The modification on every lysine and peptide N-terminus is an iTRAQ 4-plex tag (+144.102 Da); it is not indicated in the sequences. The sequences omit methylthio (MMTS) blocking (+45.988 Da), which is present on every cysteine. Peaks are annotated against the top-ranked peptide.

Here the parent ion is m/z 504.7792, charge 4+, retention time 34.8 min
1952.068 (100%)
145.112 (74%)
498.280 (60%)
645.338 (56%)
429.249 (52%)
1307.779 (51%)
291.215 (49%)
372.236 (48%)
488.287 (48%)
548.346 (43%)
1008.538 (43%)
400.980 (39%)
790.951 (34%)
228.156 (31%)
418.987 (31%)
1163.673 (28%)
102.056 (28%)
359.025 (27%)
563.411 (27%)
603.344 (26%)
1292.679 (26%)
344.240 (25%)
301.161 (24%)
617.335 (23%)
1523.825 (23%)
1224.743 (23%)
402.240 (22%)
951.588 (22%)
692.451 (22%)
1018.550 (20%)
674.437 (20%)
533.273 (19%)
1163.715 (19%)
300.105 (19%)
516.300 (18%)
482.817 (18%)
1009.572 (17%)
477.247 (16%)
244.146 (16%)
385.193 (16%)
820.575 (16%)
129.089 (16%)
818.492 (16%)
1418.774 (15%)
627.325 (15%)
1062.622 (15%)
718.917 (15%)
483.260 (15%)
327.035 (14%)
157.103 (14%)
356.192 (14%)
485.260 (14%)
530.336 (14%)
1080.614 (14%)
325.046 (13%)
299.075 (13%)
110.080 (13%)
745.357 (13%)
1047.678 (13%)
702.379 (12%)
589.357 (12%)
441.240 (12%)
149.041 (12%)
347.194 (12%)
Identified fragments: b(5)-H2O (498.280), b(6) (645.338), y(7)-CH4SO (1307.779), y(1) (291.215), b(3) (372.236), y(5)^2 (548.346), E immonium (102.056), y(2) (563.411), a(3) (344.240), a(6) (617.335), y(6) (1224.743), y(3) (692.451), y(3)-H2O (674.437), b(5) (516.300), b(6)-H2O (627.325)
Candidate sequences:
- VGAGSEM(+15.99)EMKEKK - 0.95
Modifications: oxidation on M7 | Formula: C74[13C]12H150N20[15N]4O26S2 | Matched intensity: 31% | Protein: Chaperonin GroEL (groEL, B5EN19) | Position in protein: 381-393 | Precursor neutral mass: 2015.088 Da | Order not fixed by the main ion series: V1-A3, G4-S5, M9-K10

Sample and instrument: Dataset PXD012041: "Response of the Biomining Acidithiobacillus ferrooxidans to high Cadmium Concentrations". Taxon: Acidithiobacillus ferrooxidans ATCC 53993. The study asks how the biomining acidophile Acidithiobacillus ferrooxidans ATCC 53993 copes with high cadmium concentrations. Cells grown without cadmium, cells adapted to 100 mM CdSO4 and cells given a 60 min shock in 75 mM CdSO4 were compared by iTRAQ 4-plex quantitative proteomics. The three labelled samples were pooled into one mix, which was injected three times as technical replicates. Sample details: strain: ATCC 53993; material: cells; itraq mix: control (114), adapted to 100 mM CdSO4 (115), 60 min shock in 75 mM CdSO4 (116). Digest: trypsin. Mass spectrometer: TripleTOF 5600.